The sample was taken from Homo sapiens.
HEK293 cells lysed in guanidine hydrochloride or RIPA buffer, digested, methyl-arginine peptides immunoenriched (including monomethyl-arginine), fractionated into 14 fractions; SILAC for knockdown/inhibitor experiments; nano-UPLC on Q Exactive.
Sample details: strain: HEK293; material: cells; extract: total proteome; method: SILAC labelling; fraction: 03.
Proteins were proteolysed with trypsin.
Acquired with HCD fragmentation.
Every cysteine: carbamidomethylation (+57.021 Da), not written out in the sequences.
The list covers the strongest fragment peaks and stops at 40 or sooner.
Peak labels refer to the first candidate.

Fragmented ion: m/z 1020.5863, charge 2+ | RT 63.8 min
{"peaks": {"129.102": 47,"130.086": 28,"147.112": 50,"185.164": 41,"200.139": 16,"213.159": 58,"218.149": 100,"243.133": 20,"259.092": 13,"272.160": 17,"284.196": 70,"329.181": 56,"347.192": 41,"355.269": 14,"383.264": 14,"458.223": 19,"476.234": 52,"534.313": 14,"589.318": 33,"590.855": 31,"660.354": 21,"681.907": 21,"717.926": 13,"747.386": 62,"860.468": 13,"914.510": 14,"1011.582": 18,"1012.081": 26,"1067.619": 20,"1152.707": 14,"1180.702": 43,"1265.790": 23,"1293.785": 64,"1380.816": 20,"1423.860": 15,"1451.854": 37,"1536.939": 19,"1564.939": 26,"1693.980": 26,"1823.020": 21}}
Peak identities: y1 +K at 147.112; y2 +A at 218.149; y3 +E at 347.192; y4 +E at 476.234; y5 +L at 589.318; y6 +A at 660.354; y7 +S at 747.386; y8 +I at 860.468; y17^2+ at 914.510; b2 +VL at 213.159; b3 +A at 284.196; b4 +V at 383.264; b10 at 1067.619; b10^2+ at 534.313; b11 +L at 1180.702; b11^2+ at 590.855; b12 +I at 1293.785; b13 +S at 1380.816; b14 +A at 1451.854; b15 +L at 1564.939; b16 +E at 1693.980; b17 +E at 1823.020; y1-18 at 129.102; y1-17 at 130.086; y2-18 at 200.139; y3-18 at 329.181; y4-18 at 458.223; b13-18^2+ at 681.907; a2 at 185.164; a4 at 355.269; a11 at 1152.707; a12 at 1265.790; a14 at 1423.860; a15 at 1536.939; precursor-18^2+ at 1011.582; precursor-17^2+ at 1012.081; int(LE) at 243.133; int(EE) at 259.092; int(AVT) at 272.160
Assignment: VLAVTAIRENLISALEEAK - 99%
Theoretical neutral mass: 2039.1627 Da
Precursor error: -2.3 ppm
Bonds covered: 12 of 18
Source protein: Trifunctional purine biosynthetic protein adenosine-3 (GART, P22102)
Location: 386-404
Organism: Homo sapiens